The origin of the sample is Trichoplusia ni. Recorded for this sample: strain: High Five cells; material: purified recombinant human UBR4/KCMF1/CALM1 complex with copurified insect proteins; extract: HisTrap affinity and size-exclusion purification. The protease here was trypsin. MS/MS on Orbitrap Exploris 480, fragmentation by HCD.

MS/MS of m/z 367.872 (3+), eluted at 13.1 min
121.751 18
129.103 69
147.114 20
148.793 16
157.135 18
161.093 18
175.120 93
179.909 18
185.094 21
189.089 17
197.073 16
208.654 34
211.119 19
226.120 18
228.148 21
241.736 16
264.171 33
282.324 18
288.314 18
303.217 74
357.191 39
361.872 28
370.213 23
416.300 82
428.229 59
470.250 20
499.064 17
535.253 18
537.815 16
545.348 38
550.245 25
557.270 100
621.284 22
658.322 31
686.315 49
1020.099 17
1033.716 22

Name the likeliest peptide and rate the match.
{"AREAEELKR": "very strong"}

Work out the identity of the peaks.
175.120 y1, 208.654 y3²⁺, 211.119 b2-NH3, 228.148 b2, 264.171 y4-H2O²⁺, 303.217 y2, 357.191 b3, 361.872 p-H2O³⁺, 416.300 y3, 428.229 b4, 545.348 y4, 557.270 b5, 658.322 a6, 686.315 b6